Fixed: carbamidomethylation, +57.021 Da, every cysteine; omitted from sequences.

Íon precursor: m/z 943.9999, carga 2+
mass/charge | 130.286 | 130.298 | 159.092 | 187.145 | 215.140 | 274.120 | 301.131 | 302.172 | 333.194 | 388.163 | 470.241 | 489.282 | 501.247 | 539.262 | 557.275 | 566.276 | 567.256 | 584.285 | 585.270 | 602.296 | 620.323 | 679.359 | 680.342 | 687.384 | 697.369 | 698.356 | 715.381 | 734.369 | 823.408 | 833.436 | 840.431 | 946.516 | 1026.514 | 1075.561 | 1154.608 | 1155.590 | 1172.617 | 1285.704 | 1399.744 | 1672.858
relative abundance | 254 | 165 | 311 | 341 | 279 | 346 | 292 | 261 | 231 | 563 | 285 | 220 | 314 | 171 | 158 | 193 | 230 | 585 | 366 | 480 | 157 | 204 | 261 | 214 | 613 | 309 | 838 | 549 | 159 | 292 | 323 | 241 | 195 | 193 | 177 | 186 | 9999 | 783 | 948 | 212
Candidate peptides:
- TLSWNIPELVNMGVWK (prob. 99%)
PTMs: none | Theoretical neutral mass: 1885.9760 Da | Matched intensity: 90% | Cleavages seen: 12 of 15 | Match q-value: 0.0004 | From protein: Complement C3 (C3, Q2UVX4) | Location: 189-204 | Protein's organism: Bos taurus | Precursor neutral mass: 1885.985 Da | Peptide ends: one end was not made by the enzyme
Peak identities:
333.19  y2
489.28  y4
620.32  y5
734.37  y6
833.44  y7
946.52  y8
1075.56  y9
1172.62  y10
1285.70  y11
1399.74  y12
1672.86  y14
215.14  b2
302.17  b3
602.30  b5
715.38  b6
1154.61  y10-18
1155.59  y10-17
470.24  b4-18
584.29  b5-18
585.27  b5-17
697.37  b6-18
698.36  b6-17
187.15  a2
687.38  a6
274.12  int. SW
301.13  int. WN
388.16  int. SWN
501.25  int. LSWN
159.09  immonium W

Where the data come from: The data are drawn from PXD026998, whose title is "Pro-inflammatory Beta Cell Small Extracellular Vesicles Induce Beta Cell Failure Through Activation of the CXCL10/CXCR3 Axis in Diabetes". The sample was prepared from Mus musculus. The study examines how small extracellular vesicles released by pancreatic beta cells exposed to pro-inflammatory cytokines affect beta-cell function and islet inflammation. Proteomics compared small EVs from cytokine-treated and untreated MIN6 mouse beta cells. Conditions of this sample: strain: MIN6; material: small extracellular vesicles from beta cells. Protein digestion was performed with trypsin. Fragment spectra were generated by HCD and measured on Orbitrap Fusion Lumos.